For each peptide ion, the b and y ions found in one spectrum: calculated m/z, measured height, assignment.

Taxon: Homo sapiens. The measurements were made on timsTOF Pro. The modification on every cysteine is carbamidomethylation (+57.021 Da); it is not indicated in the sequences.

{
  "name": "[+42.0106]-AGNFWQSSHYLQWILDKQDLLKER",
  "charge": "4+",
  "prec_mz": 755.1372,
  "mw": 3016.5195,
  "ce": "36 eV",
  "mz": [285.119,432.188,432.257,451.259,515.306,545.341,618.267,629.362,658.425,685.904,731.331,746.326,773.452,778.943,899.515,901.510,981.046,1093.092,1136.608,1144.632,1257.716,1333.596],
  "int": [538,1000,508,833,864,508,553,561,424,659,68,538,432,508,530,68,924,424,583,227,727,515],
  "ion": ["b3","b4","y3","y7^2+","y8^2+","y4","b5","y10^2+","y5","y11^2+","b12^2+","b6","y6","y12^2+","y14^2+","y7","y15^2+","y17^2+","y18^2+","y9","y10","b11"]
}

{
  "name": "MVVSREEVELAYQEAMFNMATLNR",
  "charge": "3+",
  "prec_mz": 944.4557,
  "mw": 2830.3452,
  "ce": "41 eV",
  "mz": [402.246,503.294,574.331,586.803,622.321,705.371,713.334,767.882,819.414,830.385,831.403,832.403,867.922,930.471,966.483,1059.514,1097.523,1129.518,1130.025,1168.560,1172.598,1243.635,1301.125,1588.725],
  "int": [428,199,379,615,1000,484,665,466,379,230,571,304,435,273,298,422,627,783,466,298,410,292,546,62],
  "ion": ["y3","y4","y5","b10^2+","b11^2+","y6","y12^2+","b13^2+","y7","y14^2+","b7","b14^2+","b15^2+","b8","y8","b9","y9","b19^2+","y19^2+","y10","b10","b11","y22^2+","y13"]
}

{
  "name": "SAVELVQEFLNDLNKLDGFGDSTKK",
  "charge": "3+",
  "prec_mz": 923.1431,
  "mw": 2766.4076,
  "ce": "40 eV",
  "mz": [258.145,387.187,463.287,500.271,578.314,598.320,599.340,635.336,655.341,727.398,769.396,782.404,856.441,882.960,956.494,1003.509,1021.015,1085.045,1116.594,1134.579,1191.121,1247.111,1255.642,1309.675],
  "int": [503,538,490,586,572,683,552,379,683,503,614,269,538,621,903,352,469,1000,476,779,669,483,910,62],
  "ion": ["b3","b4","y4","b5","y5","y11^2+","b6","y6","y12^2+","b7","y14^2+","y7","b8","y16^2+","y17^2+","b9","y18^2+","y19^2+","b10","y20^2+","y21^2+","b23^2+","y22^2+","y12"]
}

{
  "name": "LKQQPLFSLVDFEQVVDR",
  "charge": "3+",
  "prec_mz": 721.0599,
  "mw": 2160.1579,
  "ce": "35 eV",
  "mz": [389.214,471.774,498.303,708.440,855.509,892.452,1007.479,1106.548,1219.632],
  "int": [517,1000,737,695,288,483,356,483,704],
  "ion": ["y3","b8^2+","b4","b6","b7","y7","y8","y9","y10"]
}